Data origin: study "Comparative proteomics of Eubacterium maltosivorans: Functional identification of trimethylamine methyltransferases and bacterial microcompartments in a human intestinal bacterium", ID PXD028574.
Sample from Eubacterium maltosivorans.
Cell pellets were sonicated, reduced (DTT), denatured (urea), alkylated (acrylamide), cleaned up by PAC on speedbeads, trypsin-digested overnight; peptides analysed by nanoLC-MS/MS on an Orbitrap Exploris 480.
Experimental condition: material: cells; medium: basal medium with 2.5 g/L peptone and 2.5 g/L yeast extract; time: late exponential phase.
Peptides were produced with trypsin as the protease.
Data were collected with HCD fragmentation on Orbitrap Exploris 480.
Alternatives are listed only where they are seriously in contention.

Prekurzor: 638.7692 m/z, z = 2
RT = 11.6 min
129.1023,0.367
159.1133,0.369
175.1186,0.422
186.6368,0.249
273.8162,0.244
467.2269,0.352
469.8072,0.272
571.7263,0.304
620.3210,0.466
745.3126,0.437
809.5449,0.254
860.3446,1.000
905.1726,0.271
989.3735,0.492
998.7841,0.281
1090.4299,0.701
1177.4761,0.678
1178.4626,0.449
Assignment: VSTEDYDYER (firm)
Monoisotopic mass: 1275.5255 Da | Explained intensity: 59% | Bond coverage: 7 of 9 | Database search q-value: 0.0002 | Protein's organism: Eubacterium maltosivorans | Observed mass: 1275.524 Da | Order not shown by the fragments: Y6-D7, Y8-E9
Peak labels:
ion	m/z
a2	159.1133
y1	175.1186
y3	467.2269
y5	745.3126
y6	860.3446
y7	989.3735
y8	1090.4299
y9	1177.4761